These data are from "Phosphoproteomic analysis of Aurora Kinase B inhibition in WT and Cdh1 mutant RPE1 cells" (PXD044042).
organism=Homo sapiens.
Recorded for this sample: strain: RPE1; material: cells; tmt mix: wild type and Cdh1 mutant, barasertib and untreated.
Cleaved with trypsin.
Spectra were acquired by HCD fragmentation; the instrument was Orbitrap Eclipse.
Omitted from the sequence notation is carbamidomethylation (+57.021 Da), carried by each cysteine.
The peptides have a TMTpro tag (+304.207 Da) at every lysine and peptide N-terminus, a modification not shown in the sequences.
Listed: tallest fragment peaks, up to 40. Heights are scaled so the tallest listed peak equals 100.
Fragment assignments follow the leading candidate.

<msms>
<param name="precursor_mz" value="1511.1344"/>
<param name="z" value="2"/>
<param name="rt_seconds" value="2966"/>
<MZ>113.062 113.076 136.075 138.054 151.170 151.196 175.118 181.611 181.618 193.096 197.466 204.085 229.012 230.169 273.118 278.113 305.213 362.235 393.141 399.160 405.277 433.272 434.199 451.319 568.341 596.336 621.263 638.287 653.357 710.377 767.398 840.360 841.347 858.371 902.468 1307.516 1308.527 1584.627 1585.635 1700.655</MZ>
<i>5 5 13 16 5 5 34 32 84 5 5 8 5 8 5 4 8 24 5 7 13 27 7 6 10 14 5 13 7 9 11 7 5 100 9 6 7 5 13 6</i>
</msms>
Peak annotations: imm. Y 136.075, y1 175.118, y2-NH3 273.118, YN internal 278.113, whole tag 305.213, b1 362.235, DYN internal 393.141, a2 405.277, b2 433.272, y4 434.199, a3 568.341, b3 596.336, y6-NH3 621.263, y6 638.287, b4 653.357, b5 710.377, b6 767.398, y8-H2O 840.360, y8-NH3 841.347, y8 858.371, y12 1307.516, y12 isotope 1308.527, y14 1584.627
Candidate: GAYGGGYGGYDDYNGYNDGYGFGSDR - good
Calculated monoisotopic mass: 3020.2446 Da | Precursor mass error: +3.2 ppm | Protein match: Heterogeneous nuclear ribonucleoprotein H (HNRNPH1, P31943) | Position in protein: 234-259 | Species: Homo sapiens | Precursor neutral mass: 3020.254 Da | Residues the ladder does not order: Y7-D12, Y13-N14, G15-D18, G19-Y20, G21-F22, G23-D25